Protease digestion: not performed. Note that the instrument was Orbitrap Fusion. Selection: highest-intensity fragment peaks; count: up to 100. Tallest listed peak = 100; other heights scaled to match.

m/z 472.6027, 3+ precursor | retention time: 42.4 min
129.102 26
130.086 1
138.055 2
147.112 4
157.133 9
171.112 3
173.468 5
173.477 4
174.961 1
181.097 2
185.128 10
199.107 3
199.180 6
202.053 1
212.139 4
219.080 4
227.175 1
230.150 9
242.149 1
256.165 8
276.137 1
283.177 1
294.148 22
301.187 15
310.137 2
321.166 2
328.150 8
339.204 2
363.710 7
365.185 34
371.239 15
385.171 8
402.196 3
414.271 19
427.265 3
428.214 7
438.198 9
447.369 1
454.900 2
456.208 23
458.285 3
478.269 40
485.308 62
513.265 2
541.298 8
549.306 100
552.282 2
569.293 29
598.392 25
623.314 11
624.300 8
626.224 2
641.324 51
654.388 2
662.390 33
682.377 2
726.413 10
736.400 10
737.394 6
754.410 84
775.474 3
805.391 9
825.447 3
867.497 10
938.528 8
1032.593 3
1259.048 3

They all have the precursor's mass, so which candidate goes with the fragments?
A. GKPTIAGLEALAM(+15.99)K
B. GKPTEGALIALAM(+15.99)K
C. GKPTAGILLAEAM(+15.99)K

Answer: B

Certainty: very high, 99%
Ions assigned: {"y1-H2O": 129.102, "y1-NH3": 130.086, "y1": 147.112, "int. AL-CO": 157.133, "int. PT-CO": 171.112, "int. PT-H2O": 181.097, "int. AL": 185.128, "int. PT": 199.107, "int. LI-CO": 199.180, "int. AM(+15.99)": 219.080, "int. LI": 227.175, "y2-CH4SO": 230.150, "int. GAL": 242.149, "int. ALA": 256.165, "y2-H2O": 276.137, "b3": 283.177, "y2": 294.148, "y3-CH4SO": 301.187, "int. PTE-H2O": 310.137, "b7++": 321.166, "int. PTE": 328.150, "y3": 365.185, "int. PTEG": 385.171, "y4-CH4SO": 414.271, "int. PTEGA": 456.208, "y4": 478.269, "y5-CH4SO": 485.308, "b5": 513.265, "y5": 549.306, "b6-H2O": 552.282, "int. PTEGAL": 569.293, "y6-CH4SO": 598.392, "b7-H2O": 623.314, "b7-NH3": 624.300, "b7": 641.324, "y6": 662.390, "a8": 726.413, "b8-H2O": 736.400, "b8": 754.410, "y7": 775.474, "b9": 867.497, "b10": 938.528}